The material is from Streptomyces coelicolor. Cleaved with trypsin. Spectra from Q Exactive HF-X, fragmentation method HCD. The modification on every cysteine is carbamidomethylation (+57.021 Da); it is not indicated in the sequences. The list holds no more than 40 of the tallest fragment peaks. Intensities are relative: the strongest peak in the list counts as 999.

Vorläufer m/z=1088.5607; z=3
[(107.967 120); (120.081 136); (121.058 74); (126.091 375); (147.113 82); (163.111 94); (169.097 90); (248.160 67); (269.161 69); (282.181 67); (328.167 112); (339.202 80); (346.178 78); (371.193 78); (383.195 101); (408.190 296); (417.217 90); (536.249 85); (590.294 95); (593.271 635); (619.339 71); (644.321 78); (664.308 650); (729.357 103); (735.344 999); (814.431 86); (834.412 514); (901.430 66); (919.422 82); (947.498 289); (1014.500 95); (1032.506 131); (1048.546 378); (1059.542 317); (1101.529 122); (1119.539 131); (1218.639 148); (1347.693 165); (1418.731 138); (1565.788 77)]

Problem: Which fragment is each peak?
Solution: imm(F) 120.08, imm(K(ac)-NH3) 126.09, y1 147.11, internal PA 169.10, y2 248.16, internal PAL 282.18, b3-H2O 328.17, internal PALG 339.20, b3 346.18, internal QEL 371.19, y3 408.19, b4 417.22, y4 536.25, y5 593.27, y6 664.31, y7 735.34, y8 834.41, b9 919.42, y9 947.50, b10-H2O 1014.50, b10 1032.51, y10 1048.55, b11-H2O 1101.53, b11 1119.54, y12 1347.69, y13 1418.73, y14 1565.79

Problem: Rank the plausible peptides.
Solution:
* MTLASTGQELSPALGIGAFAEK(+42.01)TLVAAGQCTK | near certain